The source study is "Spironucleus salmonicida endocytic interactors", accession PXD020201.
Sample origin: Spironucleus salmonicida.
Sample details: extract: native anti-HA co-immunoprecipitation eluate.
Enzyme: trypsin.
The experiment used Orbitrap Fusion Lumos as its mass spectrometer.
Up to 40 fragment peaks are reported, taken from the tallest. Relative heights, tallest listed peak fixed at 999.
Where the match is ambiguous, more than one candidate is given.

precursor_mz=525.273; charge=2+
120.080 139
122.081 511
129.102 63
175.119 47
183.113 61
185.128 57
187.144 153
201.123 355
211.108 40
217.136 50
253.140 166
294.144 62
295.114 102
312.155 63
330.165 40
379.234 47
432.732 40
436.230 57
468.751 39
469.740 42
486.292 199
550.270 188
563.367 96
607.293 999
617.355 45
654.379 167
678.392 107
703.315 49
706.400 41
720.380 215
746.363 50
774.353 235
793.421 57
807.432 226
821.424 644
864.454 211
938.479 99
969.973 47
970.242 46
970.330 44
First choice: EVTLGNFNR
Probability: 99%
Modifications: none
Elemental formula: C45H72N14O15
Theoretical neutral mass: 1048.5302 Da
Matched intensity: 47%
Precursor neutral mass: 1048.531 Da
Stretches of unproven order: E1-V2, F7-N8
Ions assigned: 120.080 imm(F); 175.119 y1; 201.123 a2; 211.108 b2-H2O; 312.155 b3-H2O; 330.165 b3; 436.230 y3; 550.270 y4; 607.293 y5; 720.380 y6; 821.424 y7